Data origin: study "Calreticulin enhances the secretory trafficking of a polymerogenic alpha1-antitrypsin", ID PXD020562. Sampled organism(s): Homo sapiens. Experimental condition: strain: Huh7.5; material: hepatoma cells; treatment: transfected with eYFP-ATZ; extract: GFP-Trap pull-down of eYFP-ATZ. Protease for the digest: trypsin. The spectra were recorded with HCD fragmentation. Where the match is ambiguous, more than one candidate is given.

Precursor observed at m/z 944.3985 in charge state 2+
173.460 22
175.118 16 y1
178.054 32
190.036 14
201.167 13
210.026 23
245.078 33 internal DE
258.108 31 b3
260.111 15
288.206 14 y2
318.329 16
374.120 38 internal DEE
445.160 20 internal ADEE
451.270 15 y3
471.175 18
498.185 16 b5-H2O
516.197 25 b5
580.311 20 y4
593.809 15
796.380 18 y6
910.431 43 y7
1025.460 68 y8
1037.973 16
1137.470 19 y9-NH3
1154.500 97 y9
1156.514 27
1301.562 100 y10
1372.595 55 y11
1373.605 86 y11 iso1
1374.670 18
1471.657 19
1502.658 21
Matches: {"AADEEAFEDNSEEYIR": "high, 99%"}
Modified residues: none
Chemical formula: C79H114N20O34
Theoretical neutral mass: 1886.7806 Da
Mass error: +1.0 ppm
Source protein: Exportin-2 (CSE1L, P55060)
Location: 356-371
Protein's organism: Homo sapiens